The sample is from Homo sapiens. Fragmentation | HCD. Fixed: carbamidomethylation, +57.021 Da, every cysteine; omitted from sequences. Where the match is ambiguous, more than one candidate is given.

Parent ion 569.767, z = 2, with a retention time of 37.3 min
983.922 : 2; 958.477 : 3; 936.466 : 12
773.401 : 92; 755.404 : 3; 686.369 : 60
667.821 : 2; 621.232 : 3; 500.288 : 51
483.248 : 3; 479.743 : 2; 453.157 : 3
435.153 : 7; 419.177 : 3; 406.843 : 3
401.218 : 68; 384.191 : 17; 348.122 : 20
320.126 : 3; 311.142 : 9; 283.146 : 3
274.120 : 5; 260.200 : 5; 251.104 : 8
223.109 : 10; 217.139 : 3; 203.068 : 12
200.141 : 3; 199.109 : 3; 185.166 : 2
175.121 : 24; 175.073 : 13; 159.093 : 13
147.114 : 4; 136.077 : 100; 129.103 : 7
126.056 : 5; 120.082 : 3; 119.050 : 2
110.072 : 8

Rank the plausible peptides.
DSYSWVPER
Chance of being right: 0.99
Other contenders: none found

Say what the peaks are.
136.077: imm. Y
773.401: y6
401.218: y3
686.369: y5
500.288: y4
175.121: y1
348.122: b3-H2O
384.191: y3-NH3
159.093: imm. W
175.073: a2
203.068: b2
936.466: y7
223.109: int SY-CO
251.104: int SY
435.153: b4-H2O
274.120: int SW
621.232: b5-H2O

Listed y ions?
y1, y3, y4, y5, y6 and y7.